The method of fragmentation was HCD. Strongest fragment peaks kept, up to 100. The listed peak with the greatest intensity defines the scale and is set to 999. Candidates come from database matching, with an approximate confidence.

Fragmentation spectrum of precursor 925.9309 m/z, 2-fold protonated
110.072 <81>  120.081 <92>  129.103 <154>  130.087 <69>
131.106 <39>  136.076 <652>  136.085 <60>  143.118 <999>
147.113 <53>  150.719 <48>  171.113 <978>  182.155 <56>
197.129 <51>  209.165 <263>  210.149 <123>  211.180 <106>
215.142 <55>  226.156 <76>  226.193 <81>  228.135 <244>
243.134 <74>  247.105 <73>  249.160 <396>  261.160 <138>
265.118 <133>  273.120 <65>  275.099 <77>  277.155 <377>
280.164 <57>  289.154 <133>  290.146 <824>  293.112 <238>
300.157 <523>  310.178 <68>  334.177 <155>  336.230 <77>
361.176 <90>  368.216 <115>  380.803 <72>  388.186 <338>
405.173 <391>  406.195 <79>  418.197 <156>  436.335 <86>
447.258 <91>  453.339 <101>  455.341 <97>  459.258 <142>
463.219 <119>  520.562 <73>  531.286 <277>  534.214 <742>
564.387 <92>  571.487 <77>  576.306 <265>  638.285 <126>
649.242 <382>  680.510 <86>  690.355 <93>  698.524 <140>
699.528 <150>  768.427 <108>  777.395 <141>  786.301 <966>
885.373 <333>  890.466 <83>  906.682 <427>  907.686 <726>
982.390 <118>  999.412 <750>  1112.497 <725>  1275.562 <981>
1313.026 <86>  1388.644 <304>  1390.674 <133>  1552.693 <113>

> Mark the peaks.
290.146 = y2; 405.173 = y3; 534.214 = y4; 649.242 = y5; 786.301 = y6; 885.373 = y7; 999.412 = y8; 1112.497 = y9; 1275.562 = y10; 638.285 = y10^2; 1388.644 = y11; 171.113 = b2; 300.157 = b3; 463.219 = b4; 576.306 = b5; 273.120 = y2-NH3; 982.390 = y8-NH3; 143.118 = a2; 228.135 = internal LN; 243.134 = internal LE; 249.160 = internal YL-CO; 265.118 = internal EY-CO; 277.155 = internal YL; 293.112 = internal EY; 388.186 = internal LEY-H2O; 406.195 = internal LEY; 110.072 = imm. H; 136.076 = imm. Y

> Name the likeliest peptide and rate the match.
GLEYLYLNVHDEDRD
Assignment confidence: very high, 99%
Next best: none close

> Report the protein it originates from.
Cytoplasmic dynein 1 light intermediate chain 1 (DYNC1LI1, Q9Y6G9), residues 98 to 112.